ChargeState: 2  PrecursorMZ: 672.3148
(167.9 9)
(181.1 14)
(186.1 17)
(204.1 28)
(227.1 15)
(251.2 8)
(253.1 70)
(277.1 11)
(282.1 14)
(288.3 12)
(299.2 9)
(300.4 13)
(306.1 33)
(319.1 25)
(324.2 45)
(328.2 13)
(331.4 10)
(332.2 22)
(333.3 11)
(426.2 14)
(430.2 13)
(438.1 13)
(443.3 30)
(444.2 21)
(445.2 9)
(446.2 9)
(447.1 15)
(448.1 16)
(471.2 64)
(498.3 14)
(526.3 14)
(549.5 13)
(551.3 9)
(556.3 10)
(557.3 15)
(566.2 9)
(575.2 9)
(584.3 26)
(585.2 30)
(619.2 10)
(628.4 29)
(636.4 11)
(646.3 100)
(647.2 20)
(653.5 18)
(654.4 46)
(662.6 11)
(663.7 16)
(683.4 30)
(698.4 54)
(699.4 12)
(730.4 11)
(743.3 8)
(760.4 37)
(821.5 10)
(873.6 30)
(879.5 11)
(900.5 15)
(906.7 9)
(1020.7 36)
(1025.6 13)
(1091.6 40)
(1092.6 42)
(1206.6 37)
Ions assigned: y2 +GK (204.1) | y3 +D (319.1) | y6 +PTE (646.3) | y7 +N (760.4) | y8 +I (873.6) | y9 +F (1020.7) | y10 +A (1091.6) | y11 +D (1206.6) | b2 +HD (253.1) | b3 +A (324.2) | b4 +F (471.2) | b5 +I (584.3) | b6 +N (698.4) | b9 +PTE (1025.6) | y6-H2O (628.4) | b3-H2O (306.1) | b8-NH3 (879.5) | a4 (443.3) | a5 (556.3) | y6 M+1 (647.2) | b6 M+1 (699.4)
Best match: HDAFINPTEDGK
Probability correct: 99%
Modified residues: none
Matched intensity: 54%
Bonds covered: 8 of 11
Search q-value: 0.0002

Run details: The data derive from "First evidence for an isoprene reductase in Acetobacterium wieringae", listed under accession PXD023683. Proteins were digested with trypsin. The instrument was Orbitrap Fusion Lumos, and the fragmentation method was HCD. Fragment masses are of low resolution, good to about 0.5 m/z.